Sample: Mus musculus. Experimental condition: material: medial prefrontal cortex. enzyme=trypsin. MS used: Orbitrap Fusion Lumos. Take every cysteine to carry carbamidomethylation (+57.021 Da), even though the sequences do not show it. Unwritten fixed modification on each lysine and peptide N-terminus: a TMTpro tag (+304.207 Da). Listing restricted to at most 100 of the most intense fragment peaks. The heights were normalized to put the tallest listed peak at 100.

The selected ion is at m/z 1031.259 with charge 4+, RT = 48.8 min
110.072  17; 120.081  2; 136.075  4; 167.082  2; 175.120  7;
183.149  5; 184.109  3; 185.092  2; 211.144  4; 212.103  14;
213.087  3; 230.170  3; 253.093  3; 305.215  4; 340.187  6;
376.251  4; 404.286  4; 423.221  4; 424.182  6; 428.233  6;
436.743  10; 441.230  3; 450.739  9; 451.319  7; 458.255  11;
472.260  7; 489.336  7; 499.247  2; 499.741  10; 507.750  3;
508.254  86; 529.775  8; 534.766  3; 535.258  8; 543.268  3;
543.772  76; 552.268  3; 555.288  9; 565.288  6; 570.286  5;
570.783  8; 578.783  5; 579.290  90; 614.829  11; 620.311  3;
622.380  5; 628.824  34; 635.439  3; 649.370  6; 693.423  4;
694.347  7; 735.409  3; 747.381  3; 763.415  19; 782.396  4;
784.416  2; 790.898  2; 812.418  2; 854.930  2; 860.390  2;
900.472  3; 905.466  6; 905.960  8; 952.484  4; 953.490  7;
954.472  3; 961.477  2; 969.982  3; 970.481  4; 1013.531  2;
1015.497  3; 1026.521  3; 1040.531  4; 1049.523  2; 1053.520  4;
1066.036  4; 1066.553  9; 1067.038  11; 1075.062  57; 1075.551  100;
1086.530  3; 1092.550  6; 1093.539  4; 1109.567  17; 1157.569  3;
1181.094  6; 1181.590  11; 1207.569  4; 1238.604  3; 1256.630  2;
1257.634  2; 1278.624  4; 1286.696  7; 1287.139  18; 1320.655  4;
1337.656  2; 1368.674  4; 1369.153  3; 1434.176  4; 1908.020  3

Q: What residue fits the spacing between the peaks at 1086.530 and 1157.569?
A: The spacing comes out at 71.039. That corresponds to alanine (A), residue mass 71.037.

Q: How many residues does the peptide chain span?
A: It contains 33 residues.

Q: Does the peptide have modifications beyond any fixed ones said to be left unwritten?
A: No, none to report.

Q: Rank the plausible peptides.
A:
  ALCNHDAAVMYPNPDPLETQSGVLDFYGQRPWR (confidence 0.99)

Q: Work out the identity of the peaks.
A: [(175.120, "y1 +R"), (458.255, "y3 +PW"), (1109.567, "y8"), (555.288, "y8++"), (1337.656, "y10 +LD"), (747.381, "y12++ +GV"), (790.898, "y13++ +S"), (854.930, "y14++ +Q"), (570.286, "y14+++"), (905.466, "y15++ +T"), (969.982, "y16++ +E"), (1026.521, "y17++ +L"), (1075.062, "y18++ +P"), (1181.094, "y20++ +PD"), (376.251, "b1 +A"), (489.336, "b2 +L"), (649.370, "b3 +C"), (763.415, "b4 +N"), (900.472, "b5 +H"), (450.739, "b5++"), (1015.497, "b6 +D"), (508.254, "b6++"), (1086.530, "b7 +A"), (543.772, "b7++"), (1157.569, "b8 +A"), (579.290, "b8++"), (1256.630, "b9 +V"), (628.824, "b9++"), (694.347, "b10++ +M"), (1092.550, "b17++"), (1207.569, "b19++ +ET"), (441.230, "y3-NH3"), (782.396, "y6-NH3"), (1320.655, "y10-NH3"), (961.477, "y16-NH3++"), (1066.036, "y18-H2O++"), (499.247, "b6-H2O++"), (499.741, "b6-NH3++"), (534.766, "b7-H2O++"), (535.258, "b7-NH3++"), (570.783, "b8-NH3++"), (1238.604, "b9-H2O"), (620.311, "b9-NH3++"), (183.149, "PL-CO internal"), (184.109, "PN-CO internal"), (185.092, "PD-CO internal"), (211.144, "PL internal"), (212.103, "PN internal"), (213.087, "PD internal"), (253.093, "HD internal"), (340.187, "PLE internal"), (424.182, "PNPD internal"), (552.268, "PDPLE internal"), (110.072, "H immonium"), (120.081, "F immonium"), (136.075, "Y immonium"), (305.215, "tag ion"), (905.960, "y15++ 13C"), (970.481, "y16++ 13C"), (1181.590, "y20++ 13C"), (1257.634, "b9 13C")]

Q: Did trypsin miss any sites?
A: None were missed.

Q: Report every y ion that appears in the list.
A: y1, y3, y8, y10, y12, y13, y14, y15, y16, y17, y18 and y20.

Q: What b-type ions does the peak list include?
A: b1, b2, b3, b4, b5, b6, b7, b8, b9, b10, b17 and b19.

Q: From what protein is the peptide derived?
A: Trafficking protein particle complex subunit 11 (Trappc11, B2RXC1), residues 366 to 398.